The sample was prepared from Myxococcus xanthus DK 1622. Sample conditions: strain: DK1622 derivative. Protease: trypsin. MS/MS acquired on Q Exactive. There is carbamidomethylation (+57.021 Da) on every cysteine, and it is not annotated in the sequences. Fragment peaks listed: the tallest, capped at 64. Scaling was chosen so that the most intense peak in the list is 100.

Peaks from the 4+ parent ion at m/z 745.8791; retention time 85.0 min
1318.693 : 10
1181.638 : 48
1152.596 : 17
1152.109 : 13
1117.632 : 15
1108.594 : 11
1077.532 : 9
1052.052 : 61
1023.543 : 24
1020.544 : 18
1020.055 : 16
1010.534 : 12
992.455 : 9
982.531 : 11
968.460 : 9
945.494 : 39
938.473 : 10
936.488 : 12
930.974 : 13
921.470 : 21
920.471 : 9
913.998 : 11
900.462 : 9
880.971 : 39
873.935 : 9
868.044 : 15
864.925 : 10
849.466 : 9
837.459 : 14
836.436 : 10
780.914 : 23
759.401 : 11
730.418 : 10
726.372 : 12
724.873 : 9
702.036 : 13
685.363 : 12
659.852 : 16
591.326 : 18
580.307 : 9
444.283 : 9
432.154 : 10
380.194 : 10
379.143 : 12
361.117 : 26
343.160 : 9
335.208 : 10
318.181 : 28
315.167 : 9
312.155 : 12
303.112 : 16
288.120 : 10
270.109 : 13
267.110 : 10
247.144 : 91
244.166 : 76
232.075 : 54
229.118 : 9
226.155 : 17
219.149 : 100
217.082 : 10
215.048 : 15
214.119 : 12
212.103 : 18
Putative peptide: VFACAESLGGVESLIEHPAIM[Oxidation]THASIPK
Probability correct: 0.99
Molecular formula: C131H210N34O41S2
Error: +1.3 ppm
Protein match: Cys/Met metabolism PLP-dependent enzyme (MXAN_2035, Q1DAQ9)
Location: 317-344
Organism: Myxococcus xanthus
Observed mass: 2979.487 Da
Peak annotations: a2 at 219.149 | b2 at 247.144 | y2 at 244.166 | y20++ at 1052.052 | int. AC at 232.075 | y11 at 1181.638 | y16++ at 880.971 | y17++ at 945.494 | b3 at 318.181 | int. CAE at 361.117 | y19++ at 1023.543 | y14++ at 780.914 | y11++ at 591.326 | y2-H2O at 226.155 | y20-CH4SO++ at 1020.055 | int. ACA at 303.112 | y12++ at 659.852 | y11-CH4SO at 1117.632 | y15++ at 837.459 | y22++ at 1152.109 | int. AES-H2O at 270.109 | int. GGV at 214.119 | y17-H2O++ at 936.488 | int. FAC at 379.143 | y21++ at 1108.594 | int. AES at 288.120 | int. EH at 267.110 | int. ES at 217.082 | y12 at 1318.693 | int. IEH at 380.194 | int. ACAE at 432.154 | int. SLGG at 315.167 | y8 at 900.462 | int. VE at 229.118 | int. GGVE at 343.160 | y4 at 444.283 | b10 at 992.455